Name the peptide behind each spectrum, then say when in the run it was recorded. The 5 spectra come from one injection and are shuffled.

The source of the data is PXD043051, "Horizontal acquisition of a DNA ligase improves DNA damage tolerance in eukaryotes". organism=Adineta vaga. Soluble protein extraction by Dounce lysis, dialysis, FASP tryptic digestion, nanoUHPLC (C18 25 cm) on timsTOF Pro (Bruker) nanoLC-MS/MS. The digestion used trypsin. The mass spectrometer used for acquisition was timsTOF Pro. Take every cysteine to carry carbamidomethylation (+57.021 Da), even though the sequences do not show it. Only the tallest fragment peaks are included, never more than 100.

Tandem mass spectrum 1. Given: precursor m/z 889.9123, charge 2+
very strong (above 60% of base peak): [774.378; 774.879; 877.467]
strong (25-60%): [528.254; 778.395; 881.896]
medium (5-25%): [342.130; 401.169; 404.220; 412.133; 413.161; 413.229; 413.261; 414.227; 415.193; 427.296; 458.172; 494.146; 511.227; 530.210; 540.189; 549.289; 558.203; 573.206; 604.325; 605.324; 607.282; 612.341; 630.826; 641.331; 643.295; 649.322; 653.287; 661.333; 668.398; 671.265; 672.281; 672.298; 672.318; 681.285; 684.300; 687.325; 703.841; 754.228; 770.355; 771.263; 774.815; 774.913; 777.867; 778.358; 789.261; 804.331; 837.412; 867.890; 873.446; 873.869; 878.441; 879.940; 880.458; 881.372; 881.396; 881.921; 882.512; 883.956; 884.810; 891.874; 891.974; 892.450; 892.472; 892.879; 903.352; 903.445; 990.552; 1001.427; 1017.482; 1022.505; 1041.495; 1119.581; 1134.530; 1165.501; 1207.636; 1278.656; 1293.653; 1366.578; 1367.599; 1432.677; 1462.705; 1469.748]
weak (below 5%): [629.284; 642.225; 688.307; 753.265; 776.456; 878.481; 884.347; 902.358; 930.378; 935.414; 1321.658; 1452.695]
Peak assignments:
| m/z | ion |
|---|---|
| 342.130 | int. PED |
| 413.229 | y3 |
| 458.172 | b4 |
| 511.227 | y4-NH3 |
| 528.254 | y4 |
| 558.203 | int. PEDSE |
| 573.206 | b5 |
| 641.331 | y5 |
| 642.225 | b6-H2O |
| 661.333 | y11^2+ |
| 771.263 | b7-H2O |
| 774.378 | y13^2+ |
| 774.879 | y13^2+ 13C |
| 778.395 | y6 |
| 789.261 | b7 |
| 877.467 | y7 |
| 881.396 | precursor-NH3^2+ |
| 881.896 | precursor-NH3^2+ 13C |
| 884.347 | b8-H2O |
| 902.358 | b8 |
| 990.552 | y8 |
| 1001.427 | b9 |
| 1119.581 | y9 |
| 1321.658 | y11 |
| 1366.578 | b12 |
| 1432.677 | y12-H2O |
Likeliest peptide: CAPEDSEIVHIDTHR (confidence 99%)
tR = 31.2 min

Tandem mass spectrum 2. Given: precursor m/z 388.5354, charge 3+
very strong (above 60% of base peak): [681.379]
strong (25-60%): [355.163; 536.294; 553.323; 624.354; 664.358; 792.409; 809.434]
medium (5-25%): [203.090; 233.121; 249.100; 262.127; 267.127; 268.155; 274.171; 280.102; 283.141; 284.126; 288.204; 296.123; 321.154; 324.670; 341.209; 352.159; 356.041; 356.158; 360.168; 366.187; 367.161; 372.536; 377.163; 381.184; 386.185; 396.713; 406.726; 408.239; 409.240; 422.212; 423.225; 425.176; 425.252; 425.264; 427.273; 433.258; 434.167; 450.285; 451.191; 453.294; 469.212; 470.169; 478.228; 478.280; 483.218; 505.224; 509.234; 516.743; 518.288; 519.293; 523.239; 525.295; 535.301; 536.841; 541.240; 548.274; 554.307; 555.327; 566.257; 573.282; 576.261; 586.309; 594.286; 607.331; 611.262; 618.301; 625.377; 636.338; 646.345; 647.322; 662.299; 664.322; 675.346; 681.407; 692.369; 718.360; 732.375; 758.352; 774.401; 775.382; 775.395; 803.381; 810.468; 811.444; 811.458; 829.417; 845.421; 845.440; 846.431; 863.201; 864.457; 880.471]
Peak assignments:
| m/z | ion |
|---|---|
| 284.126 | b3 |
| 288.204 | y2 |
| 355.163 | b4 |
| 396.713 | y7-NH3^2+ |
| 408.239 | y3-NH3 |
| 425.264 | y3 |
| 483.218 | b5 |
| 536.294 | y4-NH3 |
| 553.323 | y4 |
| 607.331 | y5-NH3 |
| 624.354 | y5 |
| 664.358 | y6-NH3 |
| 681.379 | y6 |
| 792.409 | y7-NH3 |
| 809.434 | y7 |
| 880.471 | y8 |
Likeliest peptide: PDAAQGAQHIR (confidence 99%)
tR = 20.0 min

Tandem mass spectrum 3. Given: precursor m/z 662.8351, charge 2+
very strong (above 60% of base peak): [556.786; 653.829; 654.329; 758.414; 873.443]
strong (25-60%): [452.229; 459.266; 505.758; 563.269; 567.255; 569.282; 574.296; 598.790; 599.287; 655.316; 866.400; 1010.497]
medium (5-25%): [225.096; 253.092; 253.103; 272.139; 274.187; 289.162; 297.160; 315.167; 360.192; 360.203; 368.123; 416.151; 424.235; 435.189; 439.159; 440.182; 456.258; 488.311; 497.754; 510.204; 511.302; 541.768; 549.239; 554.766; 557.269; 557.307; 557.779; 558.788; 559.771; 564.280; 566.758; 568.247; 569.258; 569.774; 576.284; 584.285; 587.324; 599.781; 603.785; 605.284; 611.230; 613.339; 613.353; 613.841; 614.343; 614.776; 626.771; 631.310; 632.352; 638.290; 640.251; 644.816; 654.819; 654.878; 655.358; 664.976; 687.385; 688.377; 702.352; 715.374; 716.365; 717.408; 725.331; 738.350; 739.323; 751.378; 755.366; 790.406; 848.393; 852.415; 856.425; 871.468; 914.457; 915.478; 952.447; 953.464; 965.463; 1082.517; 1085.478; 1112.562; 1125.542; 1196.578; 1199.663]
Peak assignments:
| m/z | ion |
|---|---|
| 253.092 | int. DH |
| 272.139 | y2-NH3 |
| 289.162 | y2 |
| 297.160 | b3-H2O |
| 315.167 | b3 |
| 360.203 | y3 |
| 368.123 | int. DHD |
| 424.235 | a4 |
| 439.159 | int. ADHD |
| 452.229 | b4 |
| 459.266 | y4 |
| 505.758 | y9^2+ |
| 549.239 | b5-H2O |
| 557.269 | y5-NH3 |
| 563.269 | y10^2+ |
| 567.255 | b5 |
| 574.296 | y5 |
| 598.790 | y11^2+ |
| 599.287 | y11^2+ 13C |
| 638.290 | b6 |
| 653.829 | precursor-H2O^2+ |
| 654.329 | precursor-NH3^2+ |
| 687.385 | y6 |
| 751.378 | b7 |
| 758.414 | y7 |
| 848.393 | b8-H2O |
| 856.425 | y8-NH3 |
| 866.400 | b8 |
| 873.443 | y8 |
| 965.463 | b9 |
| 1010.497 | y9 |
| 1125.542 | y10 |
| 1196.578 | y11 |
Likeliest peptide: KADHDALDVANR (confidence 99%)
tR = 19.8 min

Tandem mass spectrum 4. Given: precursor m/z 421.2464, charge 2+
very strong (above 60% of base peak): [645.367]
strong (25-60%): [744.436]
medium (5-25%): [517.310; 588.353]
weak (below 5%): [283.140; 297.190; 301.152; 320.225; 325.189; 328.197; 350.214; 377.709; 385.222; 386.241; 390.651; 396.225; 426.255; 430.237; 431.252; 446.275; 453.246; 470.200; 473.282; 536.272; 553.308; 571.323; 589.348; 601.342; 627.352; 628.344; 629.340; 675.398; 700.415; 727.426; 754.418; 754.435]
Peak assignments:
| m/z | ion |
|---|---|
| 297.190 | a4 |
| 301.152 | int. GAAT |
| 325.189 | b4 |
| 328.197 | y3-NH3 |
| 396.225 | b5 |
| 446.275 | y4 |
| 517.310 | y5 |
| 571.323 | y6-NH3 |
| 588.353 | y6 |
| 627.352 | y7-H2O |
| 628.344 | y7-NH3 |
| 645.367 | y7 |
| 744.436 | y8 |
Likeliest peptide: PVGAATLGR (confidence 99%)
tR = 69.3 min

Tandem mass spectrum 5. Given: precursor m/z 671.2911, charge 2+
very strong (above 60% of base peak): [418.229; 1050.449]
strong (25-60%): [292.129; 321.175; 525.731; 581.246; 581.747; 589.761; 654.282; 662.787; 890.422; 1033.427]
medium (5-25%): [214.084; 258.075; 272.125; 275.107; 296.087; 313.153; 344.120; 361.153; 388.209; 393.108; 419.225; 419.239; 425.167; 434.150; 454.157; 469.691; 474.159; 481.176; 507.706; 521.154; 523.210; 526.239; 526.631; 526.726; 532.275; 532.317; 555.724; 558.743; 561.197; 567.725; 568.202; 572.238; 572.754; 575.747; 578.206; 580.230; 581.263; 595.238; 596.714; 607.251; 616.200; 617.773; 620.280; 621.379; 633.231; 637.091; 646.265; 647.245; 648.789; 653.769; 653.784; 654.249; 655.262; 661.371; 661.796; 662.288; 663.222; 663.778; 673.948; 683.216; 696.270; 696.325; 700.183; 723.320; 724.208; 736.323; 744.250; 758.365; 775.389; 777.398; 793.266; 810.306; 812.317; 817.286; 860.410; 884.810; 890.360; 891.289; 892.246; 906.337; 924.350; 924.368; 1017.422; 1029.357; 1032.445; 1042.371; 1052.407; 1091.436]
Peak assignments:
| m/z | ion |
|---|---|
| 272.125 | int. PSS |
| 275.107 | b2-NH3 |
| 292.129 | b2 |
| 321.175 | y3 |
| 418.229 | y4 |
| 434.150 | b3-H2O |
| 525.731 | y9^2+ |
| 532.275 | y5 |
| 581.246 | y10-NH3^2+ |
| 581.747 | y10-NH3^2+ 13C |
| 589.761 | y10^2+ |
| 662.288 | precursor-H2O^2+ |
| 662.787 | precursor-NH3^2+ |
| 758.365 | y7-NH3 |
| 775.389 | y7 |
| 810.306 | b6 |
| 890.422 | y8 |
| 906.337 | b7-H2O |
| 924.350 | b7 |
| 1032.445 | y9-H2O |
| 1033.427 | y9-NH3 |
| 1050.449 | y9 |
Likeliest peptide: YQCDDKNPSSK (confidence 99%)
tR = 1.6 min